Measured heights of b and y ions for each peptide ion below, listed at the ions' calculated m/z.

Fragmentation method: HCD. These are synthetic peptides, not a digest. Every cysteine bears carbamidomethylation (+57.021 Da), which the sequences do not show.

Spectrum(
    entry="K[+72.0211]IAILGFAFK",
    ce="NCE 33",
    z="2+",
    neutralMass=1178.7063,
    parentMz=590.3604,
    productMz=[147.113, 294.181, 314.207, 365.218, 385.245, 498.329, 569.308, 611.413, 682.392, 795.476],
    rel=[22, 9, 2, 3, 462, 305, 427, 62, 650, 1000],
    ann=["y1", "y2", "b2", "y3", "b3", "b4", "y5", "b5", "y6", "y7"]
)

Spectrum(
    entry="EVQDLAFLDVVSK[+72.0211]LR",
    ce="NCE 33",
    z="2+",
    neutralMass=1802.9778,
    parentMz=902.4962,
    productMz=[175.119, 229.118, 288.203, 357.177, 472.204, 488.319, 575.351, 585.288, 656.325, 674.420, 773.488, 788.441, 803.393, 888.515, 1001.599, 1148.667, 1219.704, 1332.789, 1447.816, 1575.874],
    rel=[181, 110, 93, 172, 165, 106, 262, 63, 62, 203, 418, 14, 26, 583, 598, 1000, 912, 174, 236, 40],
    ann=["y1", "b2", "y2", "b3", "b4", "y3", "y4", "b5", "b6", "y5", "y6", "y13++", "b7", "y7", "y8", "y9", "y10", "y11", "y12", "y13"]
)

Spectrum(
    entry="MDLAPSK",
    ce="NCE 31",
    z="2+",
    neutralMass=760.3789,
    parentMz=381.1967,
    productMz=[147.113, 234.145, 247.075, 315.676, 331.198, 360.159, 402.235, 431.196, 515.319, 528.249, 630.346],
    rel=[163, 122, 384, 3, 1000, 78, 375, 9, 409, 4, 710],
    ann=["y1", "y2", "b2", "y6++", "y3", "b3", "y4", "b4", "y5", "b5", "y6"]
)

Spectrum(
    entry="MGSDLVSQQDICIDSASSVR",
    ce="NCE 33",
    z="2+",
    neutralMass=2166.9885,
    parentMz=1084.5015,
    productMz=[175.119, 391.128, 606.321, 721.348, 834.432, 994.462, 1107.546, 1350.632, 1565.722],
    rel=[1000, 279, 522, 147, 194, 249, 211, 256, 179],
    ann=["y1", "b4", "y6", "y7", "y8", "y9", "y10", "y12", "y14"]
)

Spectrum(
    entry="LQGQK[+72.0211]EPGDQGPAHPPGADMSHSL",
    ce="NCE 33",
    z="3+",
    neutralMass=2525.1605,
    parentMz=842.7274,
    productMz=[110.071, 219.134, 242.150, 299.171, 356.193, 427.224, 427.230, 443.225, 506.232, 574.265, 627.346, 687.317, 689.292, 751.346, 756.389, 760.329, 817.351, 837.370, 885.897, 914.404, 950.418, 1011.456, 1050.476, 1143.016, 1148.515, 1316.605, 1373.627, 1770.786],
    rel=[244, 27, 526, 89, 172, 91, 91, 38, 64, 102, 75, 45, 38, 49, 54, 448, 51, 50, 640, 176, 55, 1000, 56, 73, 73, 48, 82, 56],
    ann=["imm(H)", "y2", "b2", "b3", "y3", "b7++", "b4", "y4", "y10++", "y5", "b5", "y14++", "y6", "y15++", "b6", "y7", "y8", "y17++", "y18++", "y9", "y19++", "y10", "y20++", "y22++", "y11", "y13", "y14", "y18"]
)

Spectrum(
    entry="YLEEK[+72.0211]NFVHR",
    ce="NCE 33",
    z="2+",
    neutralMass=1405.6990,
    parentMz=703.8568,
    productMz=[175.119, 277.155, 312.178, 336.682, 406.197, 411.246, 436.741, 501.262, 535.240, 548.271, 558.315, 565.783, 622.325, 672.358, 735.356, 849.399, 872.474, 996.467, 1001.516, 1095.536, 1130.559, 1232.595, 1243.643],
    rel=[303, 307, 344, 7, 90, 187, 47, 46, 28, 41, 188, 94, 98, 405, 15, 8, 396, 13, 500, 35, 1000, 14, 110],
    ann=["y1", "b2", "y2", "y5++", "b3", "y3", "y6++", "y7++", "b4", "b8++", "y4", "y8++", "y9++", "y5", "b5", "b6", "y6", "b7", "y7", "b8", "y8", "b9", "y9"]
)

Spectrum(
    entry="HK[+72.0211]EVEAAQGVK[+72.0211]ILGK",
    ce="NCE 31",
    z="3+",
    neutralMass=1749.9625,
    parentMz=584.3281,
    productMz=[147.113, 159.113, 204.134, 283.650, 315.713, 317.218, 338.182, 348.172, 365.247, 383.690, 393.758, 419.209, 430.302, 457.787, 467.225, 483.238, 511.749, 566.293, 630.419, 695.336, 729.487, 766.373, 774.425, 786.508, 837.410, 914.567, 985.604, 1056.641, 1121.559, 1321.675],
    rel=[1000, 61, 594, 84, 26, 304, 143, 24, 46, 86, 12, 111, 269, 47, 36, 70, 78, 310, 212, 366, 77, 641, 8, 324, 307, 166, 59, 13, 4, 27],
    ann=["y1", "y3++", "y2", "b4++", "y5++", "y3", "b2", "b5++", "y6++", "b6++", "y7++", "b7++", "y4", "y8++", "b3", "b8++", "b9++", "b4", "y5", "b5", "y6", "b6", "b13++", "y7", "b7", "y8", "y9", "y10", "b10", "b11"]
)

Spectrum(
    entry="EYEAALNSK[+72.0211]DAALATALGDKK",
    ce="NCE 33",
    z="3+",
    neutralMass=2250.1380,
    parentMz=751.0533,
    productMz=[147.113, 275.208, 293.113, 390.235, 402.235, 422.156, 447.256, 493.193, 529.814, 560.340, 564.230, 631.377, 687.385, 730.901, 732.425, 787.923, 803.462, 844.465, 879.983, 915.502, 916.546, 980.023, 987.583, 1058.620, 1173.647, 1373.763, 1460.796, 1574.838],
    rel=[438, 428, 488, 107, 56, 159, 354, 49, 69, 342, 53, 357, 248, 481, 625, 737, 906, 692, 572, 460, 768, 284, 671, 633, 1000, 231, 341, 161],
    ann=["y1", "y2", "b2", "y3", "y8++", "b3", "y4", "b4", "y11++", "y5", "b5", "y6", "y13++", "y14++", "y7", "y15++", "y8", "y16++", "y17++", "y18++", "y9", "y19++", "y10", "y11", "y12", "y13", "y14", "y15"]
)

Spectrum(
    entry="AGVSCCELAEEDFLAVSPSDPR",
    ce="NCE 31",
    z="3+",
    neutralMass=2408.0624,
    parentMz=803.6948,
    productMz=[129.066, 175.119, 228.134, 272.172, 286.145, 315.166, 329.661, 387.199, 414.714, 474.231, 475.197, 571.283, 635.228, 658.315, 757.384, 764.270, 823.407, 828.421, 877.354, 948.391, 1077.434, 1088.573, 1169.520, 1203.600, 1206.477, 1321.504, 1468.572],
    rel=[10, 133, 59, 1000, 72, 61, 3, 24, 5, 6, 25, 162, 13, 193, 151, 25, 34, 146, 36, 82, 60, 2, 3, 25, 8, 137, 52],
    ann=["b2", "y1", "b3", "y2", "y5++", "b4", "y6++", "y3", "y8++", "y4", "b5", "y5", "b6", "y6", "y7", "b7", "y15++", "y8", "b8", "b9", "b10", "y10", "y21++", "y11", "b11", "b12", "b13"]
)

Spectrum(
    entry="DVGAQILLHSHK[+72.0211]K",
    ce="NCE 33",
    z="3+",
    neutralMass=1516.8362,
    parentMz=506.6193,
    productMz=[147.113, 215.103, 272.124, 343.161, 347.229, 354.693, 411.235, 467.777, 471.220, 484.288, 524.319, 571.320, 584.304, 588.348, 623.867, 652.378, 708.379, 821.463, 934.547, 1047.631],
    rel=[68, 294, 128, 19, 240, 63, 49, 95, 6, 171, 126, 314, 8, 97, 107, 1000, 421, 421, 493, 217],
    ann=["y1", "b2", "b3", "b4", "y2", "y5++", "y6++", "y7++", "b5", "y3", "y8++", "y4", "b6", "y9++", "y10++", "y11++", "y5", "y6", "y7", "y8"]
)

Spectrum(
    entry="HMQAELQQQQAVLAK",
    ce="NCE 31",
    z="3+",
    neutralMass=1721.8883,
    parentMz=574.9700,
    productMz=[147.113, 218.150, 269.107, 299.126, 315.203, 331.234, 355.668, 397.165, 419.697, 430.302, 468.202, 483.727, 501.340, 507.291, 597.245, 611.785, 629.398, 647.304, 710.329, 757.457, 793.422, 838.388, 885.515, 966.446, 1013.574, 1126.658],
    rel=[1000, 164, 45, 50, 119, 108, 17, 100, 10, 14, 64, 25, 63, 14, 332, 13, 98, 7, 150, 177, 3, 57, 34, 53, 8, 5],
    ann=["y1", "y2", "b2", "b5++", "y6++", "y3", "b6++", "b3", "b7++", "y4", "b4", "b8++", "y5", "y9++", "b5", "b10++", "y6", "b11++", "b6", "y7", "y14++", "b7", "y8", "b8", "y9", "y10"]
)